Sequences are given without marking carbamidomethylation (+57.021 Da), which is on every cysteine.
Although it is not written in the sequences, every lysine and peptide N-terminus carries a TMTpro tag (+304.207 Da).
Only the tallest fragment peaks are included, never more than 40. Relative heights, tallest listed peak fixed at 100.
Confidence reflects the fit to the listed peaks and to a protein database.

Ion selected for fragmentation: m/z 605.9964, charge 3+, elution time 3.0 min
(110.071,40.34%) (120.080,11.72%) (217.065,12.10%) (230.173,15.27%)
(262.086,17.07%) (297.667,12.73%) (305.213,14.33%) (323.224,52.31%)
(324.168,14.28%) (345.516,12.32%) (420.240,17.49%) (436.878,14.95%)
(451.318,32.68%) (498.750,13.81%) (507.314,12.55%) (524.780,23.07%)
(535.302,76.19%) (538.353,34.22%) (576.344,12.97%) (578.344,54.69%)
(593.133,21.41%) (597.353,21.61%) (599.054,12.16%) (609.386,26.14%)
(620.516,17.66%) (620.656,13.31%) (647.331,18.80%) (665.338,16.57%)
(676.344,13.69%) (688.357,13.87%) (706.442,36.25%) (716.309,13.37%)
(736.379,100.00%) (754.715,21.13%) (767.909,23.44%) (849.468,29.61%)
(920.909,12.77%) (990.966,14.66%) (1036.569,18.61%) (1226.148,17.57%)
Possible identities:
- SADSAIM[Oxidation]NPASK (almost certain)
Elemental formula: C64[13C]14H132N16[15N]4O26S | Calculated monoisotopic mass: 1814.9693 Da | Matched intensity: 32% | Cleavages seen: 7 of 11 | Neutral mass: 1814.967 Da
Peak identities: 451.318: y1, 538.353: y2, 609.386: y3, 706.442: y4, 665.338: b4, 736.379: b5, 849.468: b6, 647.331: b4-H2O, 305.213: tag ion

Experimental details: Taxonomy: Homo sapiens. Sample conditions: run type: fraction series; material: spinal cord tissue; extract: high-pH reversed-phase peptide fraction; fraction: 86. Digestion of the proteins employed trypsin. Recorded with HCD fragmentation (instrument: Orbitrap Astral).